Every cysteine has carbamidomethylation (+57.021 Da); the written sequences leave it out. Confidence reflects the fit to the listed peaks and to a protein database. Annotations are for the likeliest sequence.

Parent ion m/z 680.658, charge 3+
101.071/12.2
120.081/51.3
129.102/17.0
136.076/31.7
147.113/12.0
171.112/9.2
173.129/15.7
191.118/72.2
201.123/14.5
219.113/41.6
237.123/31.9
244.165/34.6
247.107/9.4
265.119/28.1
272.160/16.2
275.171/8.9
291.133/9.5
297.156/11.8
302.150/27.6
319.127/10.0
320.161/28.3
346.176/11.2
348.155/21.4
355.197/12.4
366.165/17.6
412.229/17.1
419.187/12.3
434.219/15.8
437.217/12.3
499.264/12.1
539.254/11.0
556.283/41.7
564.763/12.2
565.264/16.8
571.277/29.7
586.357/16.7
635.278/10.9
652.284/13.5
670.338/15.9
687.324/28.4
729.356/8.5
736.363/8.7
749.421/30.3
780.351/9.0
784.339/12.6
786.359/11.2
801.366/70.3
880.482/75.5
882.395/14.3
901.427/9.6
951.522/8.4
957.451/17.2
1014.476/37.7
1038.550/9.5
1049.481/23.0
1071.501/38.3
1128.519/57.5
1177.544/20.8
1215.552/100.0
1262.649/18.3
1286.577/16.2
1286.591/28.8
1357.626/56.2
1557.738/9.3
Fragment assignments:
| m/z | ion |
|---|---|
| 147.11 | y1+ +K |
| 275.17 | y2+ +Q |
| 412.23 | y3+ +H |
| 499.26 | y4+ +S |
| 556.28 | y5+ +G |
| 687.32 | y6+ +M |
| 801.37 | y7+ +N |
| 957.45 | y9+ +GV |
| 1014.48 | y10+ +G |
| 1071.50 | y11+ +G |
| 1128.52 | y12+ +G |
| 564.76 | y12++ |
| 1215.55 | y13+ +S |
| 1286.59 | y14+ +A |
| 1357.63 | y15+ +A |
| 1557.74 | y17+ +TV |
| 219.11 | b2+ +AF |
| 320.16 | b3+ +T |
| 129.10 | y1-H2O+ |
| 539.25 | y5-NH3+ |
| 784.34 | y7-NH3+ |
| 302.15 | b3-H2O+ |
| 736.36 | b7-H2O+ |
| 191.12 | a2+ |
| 171.11 | int. VA |
| 173.13 | int. TV-CO |
| 201.12 | int. TV |
| 237.12 | int. TY-CO |
| 247.11 | int. TY-H2O |
| 265.12 | int. TY |
| 272.16 | int. TVA |
| 348.16 | int. TYT-H2O |
| 366.17 | int. TYT |
| 101.07 | immonium Q |
| 120.08 | immonium F |
| 136.08 | immonium Y |
| 565.26 | y12++ isotope |
Call: AFTYTVAASGGGGVNMGSHQK
Probability correct: 99%
Also possible: none found
PTMs: none
Chemical formula: C87H134N26O29S
Calculated mass: 2038.9531 Da
Backbone bonds with an ion: 17 of 20
Residues whose order the peaks leave open: A1-F2, T5-V6, G13-V14
Likely also present: GDIGQSTDDDSAPLVHCVR [z=3] - y3+ 434.22, y4+ 571.28, y7+ 880.48, y8+ 951.52, y9+ 1038.55

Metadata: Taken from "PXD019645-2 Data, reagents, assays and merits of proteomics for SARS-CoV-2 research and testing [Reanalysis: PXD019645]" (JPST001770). The study provides deep-scale proteomes of cell lines used in SARS-CoV-2 research (Calu-3, Caco-2, ACE2-transfected A549 and Vero E6) and follows proteome changes in Vero E6 cells on viral infection. It also builds spectral libraries for DIA and PRM assays of SARS-CoV-2 proteins. Proteins were proteolysed with trypsin. Tandem mass spectra were obtained on Orbitrap Fusion Lumos.